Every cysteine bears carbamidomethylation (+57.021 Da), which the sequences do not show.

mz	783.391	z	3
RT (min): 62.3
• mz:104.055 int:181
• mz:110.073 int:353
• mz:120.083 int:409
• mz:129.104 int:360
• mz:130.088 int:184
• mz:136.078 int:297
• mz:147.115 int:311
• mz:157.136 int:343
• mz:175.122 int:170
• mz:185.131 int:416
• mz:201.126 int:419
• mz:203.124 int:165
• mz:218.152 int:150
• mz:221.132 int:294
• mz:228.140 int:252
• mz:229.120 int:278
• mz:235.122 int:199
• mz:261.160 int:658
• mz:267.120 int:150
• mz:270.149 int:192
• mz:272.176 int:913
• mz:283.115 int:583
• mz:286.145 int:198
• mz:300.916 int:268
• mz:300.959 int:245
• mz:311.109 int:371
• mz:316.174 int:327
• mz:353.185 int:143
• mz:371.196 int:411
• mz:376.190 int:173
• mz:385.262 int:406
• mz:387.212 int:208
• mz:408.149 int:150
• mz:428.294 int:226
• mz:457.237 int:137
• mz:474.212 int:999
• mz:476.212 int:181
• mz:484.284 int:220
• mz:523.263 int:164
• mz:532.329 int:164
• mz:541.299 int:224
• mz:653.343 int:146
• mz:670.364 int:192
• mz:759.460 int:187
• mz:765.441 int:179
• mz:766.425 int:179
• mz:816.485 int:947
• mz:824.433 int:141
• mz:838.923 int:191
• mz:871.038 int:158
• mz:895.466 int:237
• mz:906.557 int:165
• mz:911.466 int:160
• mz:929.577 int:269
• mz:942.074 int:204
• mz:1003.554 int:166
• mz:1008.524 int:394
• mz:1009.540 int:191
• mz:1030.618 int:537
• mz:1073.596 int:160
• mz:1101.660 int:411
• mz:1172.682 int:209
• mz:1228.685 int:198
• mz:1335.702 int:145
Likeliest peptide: M(ox)YTLFPHVGDYLASTLFN(deam)NK [80%]
Precursor neutral mass: 2347.151 Da
Matched peaks:
ion	m/z
y1	147.115
y2	261.160
y3	376.190
y4	523.263
y7	824.433
y8	895.466
y9	1008.524
y15^2	838.923
b2	311.109
y1-H2O	129.104
y1-NH3	130.088
a2	283.115
imm. M	104.055
imm. H	110.073
imm. F	120.083
imm. Y	136.078

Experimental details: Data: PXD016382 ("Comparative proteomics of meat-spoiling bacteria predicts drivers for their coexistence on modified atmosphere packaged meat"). The protease used was trypsin. Recorded with HCD fragmentation (instrument: Q Exactive HF-X).